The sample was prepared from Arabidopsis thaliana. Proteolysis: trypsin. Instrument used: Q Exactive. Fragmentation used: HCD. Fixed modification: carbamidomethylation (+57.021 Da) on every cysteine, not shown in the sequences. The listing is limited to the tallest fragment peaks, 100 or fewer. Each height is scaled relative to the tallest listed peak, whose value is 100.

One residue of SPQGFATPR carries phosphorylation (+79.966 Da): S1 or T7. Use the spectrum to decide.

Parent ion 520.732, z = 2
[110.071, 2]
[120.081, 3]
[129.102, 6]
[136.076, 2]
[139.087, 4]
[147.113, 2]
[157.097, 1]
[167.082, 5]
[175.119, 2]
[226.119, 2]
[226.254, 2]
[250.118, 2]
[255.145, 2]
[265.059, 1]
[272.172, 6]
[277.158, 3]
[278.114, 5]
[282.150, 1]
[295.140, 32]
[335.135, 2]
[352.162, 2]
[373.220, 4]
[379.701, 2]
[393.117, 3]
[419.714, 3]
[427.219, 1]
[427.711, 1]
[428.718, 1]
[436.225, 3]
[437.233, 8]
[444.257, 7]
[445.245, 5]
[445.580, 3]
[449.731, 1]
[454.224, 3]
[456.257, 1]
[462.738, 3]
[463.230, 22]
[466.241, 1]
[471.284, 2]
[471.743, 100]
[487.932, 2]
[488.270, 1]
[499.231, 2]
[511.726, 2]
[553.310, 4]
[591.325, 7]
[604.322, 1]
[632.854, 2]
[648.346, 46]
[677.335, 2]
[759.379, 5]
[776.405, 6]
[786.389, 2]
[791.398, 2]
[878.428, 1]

On the basis of y8(2+) at 437.233, y4 at 444.257 and y6 at 648.346, the site that fits is S1, not T7. Site = S1; peptide = S(ph)PQGFATPR.

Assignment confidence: secure
Assigned peaks: 175.119 -> y1 | 272.172 -> y2 | 373.220 -> y3 | 444.257 -> y4 | 591.325 -> y5 | 648.346 -> y6 | 776.405 -> y7 | 437.233 -> y8(2+) | 265.059 -> b2 | 393.117 -> b3 | 255.145 -> y2-17 | 759.379 -> y7-17 | 379.701 -> y7-18(2+) | 428.718 -> y8-17(2+) | 167.082 -> b2-98 | 295.140 -> b3-98 | 352.162 -> b4-98 | 499.231 -> b5-98 | 471.743 -> precursor-98(2+) | 511.726 -> precursor-18(2+) | 226.119 -> PQ internal | 120.081 -> immonium F